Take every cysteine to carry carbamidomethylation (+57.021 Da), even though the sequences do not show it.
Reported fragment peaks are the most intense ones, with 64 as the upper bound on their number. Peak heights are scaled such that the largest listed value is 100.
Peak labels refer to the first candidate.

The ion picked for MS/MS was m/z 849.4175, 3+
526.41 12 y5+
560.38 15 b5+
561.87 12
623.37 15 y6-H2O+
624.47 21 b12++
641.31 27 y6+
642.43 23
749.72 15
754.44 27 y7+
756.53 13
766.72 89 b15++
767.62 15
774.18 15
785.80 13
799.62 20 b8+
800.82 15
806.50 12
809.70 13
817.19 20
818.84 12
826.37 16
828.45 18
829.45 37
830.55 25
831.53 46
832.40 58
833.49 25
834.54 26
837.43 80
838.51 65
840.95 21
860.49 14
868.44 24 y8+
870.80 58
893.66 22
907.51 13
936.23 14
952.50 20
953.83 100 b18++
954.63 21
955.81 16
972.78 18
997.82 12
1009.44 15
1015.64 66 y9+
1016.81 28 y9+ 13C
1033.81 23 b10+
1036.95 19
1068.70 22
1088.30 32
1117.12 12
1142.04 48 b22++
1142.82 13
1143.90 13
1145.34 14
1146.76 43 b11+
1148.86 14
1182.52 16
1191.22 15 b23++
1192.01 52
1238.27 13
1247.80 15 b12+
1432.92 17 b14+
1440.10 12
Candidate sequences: {"FLALDPAAAYITGQVFNIDGGM[+15.9949]VM[+15.9949]": "very strong, 99%"}
PTMs: oxidation on M22 and oxidation on M24; Intensity explained: 37%; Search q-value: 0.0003; Precursor neutral mass: 2545.231 Da

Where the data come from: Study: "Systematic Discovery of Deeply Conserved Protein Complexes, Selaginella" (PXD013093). The sample was obtained from Selaginella moellendorffii. Recorded for this sample: run type: fraction series; material: green tissue; extract: native protein extract, size exclusion chromatography; fraction: SEC fraction 30. Protease for the digest: trypsin. The mass spectrometer was Orbitrap Fusion Lumos. The fragment scans are low resolution (about ±0.5 m/z).